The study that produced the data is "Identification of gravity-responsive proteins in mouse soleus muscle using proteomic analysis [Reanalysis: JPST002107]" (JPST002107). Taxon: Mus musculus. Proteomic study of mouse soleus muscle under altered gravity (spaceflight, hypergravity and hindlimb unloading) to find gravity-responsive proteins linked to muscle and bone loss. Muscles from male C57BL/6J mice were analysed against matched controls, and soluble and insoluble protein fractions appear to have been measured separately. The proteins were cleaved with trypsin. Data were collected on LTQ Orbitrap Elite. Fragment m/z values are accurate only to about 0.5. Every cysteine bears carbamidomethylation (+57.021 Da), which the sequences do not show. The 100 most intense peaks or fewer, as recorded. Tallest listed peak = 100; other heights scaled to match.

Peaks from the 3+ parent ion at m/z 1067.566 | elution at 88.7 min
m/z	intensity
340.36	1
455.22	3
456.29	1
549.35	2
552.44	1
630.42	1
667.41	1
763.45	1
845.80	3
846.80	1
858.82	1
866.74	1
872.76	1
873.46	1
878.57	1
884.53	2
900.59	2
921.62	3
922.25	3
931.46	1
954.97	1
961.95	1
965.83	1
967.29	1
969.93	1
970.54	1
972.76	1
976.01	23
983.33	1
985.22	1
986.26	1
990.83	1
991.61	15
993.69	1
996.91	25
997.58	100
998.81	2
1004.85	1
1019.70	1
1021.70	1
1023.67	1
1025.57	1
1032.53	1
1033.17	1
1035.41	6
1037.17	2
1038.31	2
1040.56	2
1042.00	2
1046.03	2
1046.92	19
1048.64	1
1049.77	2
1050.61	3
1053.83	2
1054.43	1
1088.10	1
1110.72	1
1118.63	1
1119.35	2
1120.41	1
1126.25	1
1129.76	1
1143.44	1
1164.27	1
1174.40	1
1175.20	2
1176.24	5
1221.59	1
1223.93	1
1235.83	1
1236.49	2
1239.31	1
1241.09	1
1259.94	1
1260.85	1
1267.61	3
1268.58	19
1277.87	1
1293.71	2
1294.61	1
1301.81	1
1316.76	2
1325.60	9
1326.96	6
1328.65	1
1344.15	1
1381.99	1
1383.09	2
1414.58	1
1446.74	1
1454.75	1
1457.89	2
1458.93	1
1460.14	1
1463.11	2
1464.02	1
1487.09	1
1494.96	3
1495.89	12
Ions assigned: y27^3+ = 996.91, y23^2+ = 1267.61, y24^2+ = 1325.60, b25^2+ = 1326.96, y27^2+ = 1494.96
ID: VIPELN(deam)GKLTGM(ox)AFRVPTPNVSVVDLTCR
Reliability: 35%
Other possibilities: none of these (confidence 65%)
Observed mass: 3199.676 Da